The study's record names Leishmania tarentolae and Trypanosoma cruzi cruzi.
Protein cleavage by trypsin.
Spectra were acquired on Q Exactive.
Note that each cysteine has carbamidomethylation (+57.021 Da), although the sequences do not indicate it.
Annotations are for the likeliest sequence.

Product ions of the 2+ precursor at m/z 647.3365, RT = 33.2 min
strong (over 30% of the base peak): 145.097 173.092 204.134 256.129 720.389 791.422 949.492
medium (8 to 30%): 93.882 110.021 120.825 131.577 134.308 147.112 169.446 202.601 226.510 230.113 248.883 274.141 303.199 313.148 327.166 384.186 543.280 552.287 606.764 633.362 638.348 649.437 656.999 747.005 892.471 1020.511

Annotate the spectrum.
145.097 a2
147.112 y1
173.092 b2
204.134 y2
230.113 internal TAG
256.129 b3-H2O
274.141 b3
303.199 y3
327.166 b4-H2O
384.186 b5-H2O
552.287 y13-H2O^2
633.362 y7
720.389 y8
791.422 y9
892.471 y10
949.492 y11

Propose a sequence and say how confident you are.
TATAGTASSGSVVGK (confidence 0.99)

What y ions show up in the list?
y1, y2, y3, y7, y8, y9, y10 and y11.

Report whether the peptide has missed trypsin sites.
The peptide contains none.

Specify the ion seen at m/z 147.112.
m/z 147.112 = y1; the last residue (K), charge 1+.

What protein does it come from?
Dihydrolipoamide acetyltransferase (ECC02_009508, A0A7J6XTZ5, Trypanosoma cruzi), residues 219 to 233.